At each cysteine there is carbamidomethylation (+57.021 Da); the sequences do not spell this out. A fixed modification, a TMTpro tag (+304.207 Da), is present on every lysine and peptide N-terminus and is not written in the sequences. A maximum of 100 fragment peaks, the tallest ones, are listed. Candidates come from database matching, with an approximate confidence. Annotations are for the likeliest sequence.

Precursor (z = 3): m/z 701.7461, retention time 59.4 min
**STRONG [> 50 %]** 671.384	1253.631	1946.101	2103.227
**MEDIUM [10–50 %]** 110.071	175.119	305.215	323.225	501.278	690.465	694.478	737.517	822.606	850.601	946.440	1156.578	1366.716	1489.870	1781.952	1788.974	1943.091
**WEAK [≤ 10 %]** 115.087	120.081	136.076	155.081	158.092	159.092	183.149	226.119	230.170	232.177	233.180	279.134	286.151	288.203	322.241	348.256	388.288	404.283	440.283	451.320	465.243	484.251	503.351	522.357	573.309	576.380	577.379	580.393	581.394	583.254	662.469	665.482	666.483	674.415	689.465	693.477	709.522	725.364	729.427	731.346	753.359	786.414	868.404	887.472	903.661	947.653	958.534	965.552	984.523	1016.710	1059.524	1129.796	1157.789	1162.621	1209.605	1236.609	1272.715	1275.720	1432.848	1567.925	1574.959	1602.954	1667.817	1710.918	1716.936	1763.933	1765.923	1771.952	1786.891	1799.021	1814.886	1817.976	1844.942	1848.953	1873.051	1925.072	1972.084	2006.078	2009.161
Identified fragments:
158.092 y1-NH3
175.119 y1
286.151 y2-NH3
305.215 whole tag
484.251 y4-NH3
501.278 y4
583.254 internal PPICN[Deamidated]
671.384 y6
709.522 a1
737.517 b1
786.414 y7
822.606 a2
850.601 b2
946.440 y8
947.653 b3
1059.524 y9
1129.796 a5
1156.578 y10
1157.789 b5
1236.609 y11-NH3
1253.631 y11
1366.716 y12
1432.848 b7
1489.870 b8
1574.959 a9
1602.954 b9
2103.227 parent
Proposed sequence: KLPPICN[Deamidated]GLPTQR
Confidence: 99%
Modified residues: deamidation on N7
Monoisotopic mass: 2102.2167 Da
Intensity explained: 52%
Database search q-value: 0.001
From protein: Thioredoxin-related transmembrane protein 2 (Tmx2, Q5XIK2)
Position in protein: 41-53

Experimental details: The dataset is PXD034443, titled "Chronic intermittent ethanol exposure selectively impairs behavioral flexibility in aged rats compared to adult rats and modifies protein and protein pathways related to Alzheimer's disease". Sample organism: Rattus norvegicus. Experimental condition: material: hippocampus; time: aged (70 weeks old at start); tmt mix: ethanol gavage and water gavage rats; fraction: 15. enzyme=trypsin. What were the spectra measured on? Q Exactive HF.